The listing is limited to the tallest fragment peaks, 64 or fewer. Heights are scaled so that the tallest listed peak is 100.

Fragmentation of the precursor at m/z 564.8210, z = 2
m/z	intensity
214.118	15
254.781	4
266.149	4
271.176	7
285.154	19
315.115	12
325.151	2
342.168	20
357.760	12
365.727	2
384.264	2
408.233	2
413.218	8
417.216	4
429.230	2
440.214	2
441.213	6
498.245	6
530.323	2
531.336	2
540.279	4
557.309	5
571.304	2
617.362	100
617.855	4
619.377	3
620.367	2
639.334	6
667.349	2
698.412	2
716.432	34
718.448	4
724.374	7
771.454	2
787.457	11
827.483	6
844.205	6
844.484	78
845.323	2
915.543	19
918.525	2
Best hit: [Carbamyl]-GLAGAVSELLR (prob. 90%)
Modifications: carbamylation on the N-terminus | Calculated monoisotopic mass: 1127.6299 Da | Backbone bonds with an ion: 6 of 10 | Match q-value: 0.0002 | Measured neutral mass: 1127.627 Da | Residues the ladder does not order: G1-L2, E8-R11
Assignments:
* 530.323 = y4+
* 617.362 = y5+
* 716.432 = y6+
* 787.457 = y7+
* 844.484 = y8+
* 915.543 = y9+
* 214.118 = b2+
* 285.154 = b3+
* 413.218 = b5+
* 271.176 = y2-NH3+
* 384.264 = y3-NH3+
* 698.412 = y6-H2O+
* 429.230 = internal VSEL

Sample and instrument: Organism(s): Ovis aries. Peptides were produced with trypsin as the protease. Measurements were performed with timsTOF Pro as the instrument.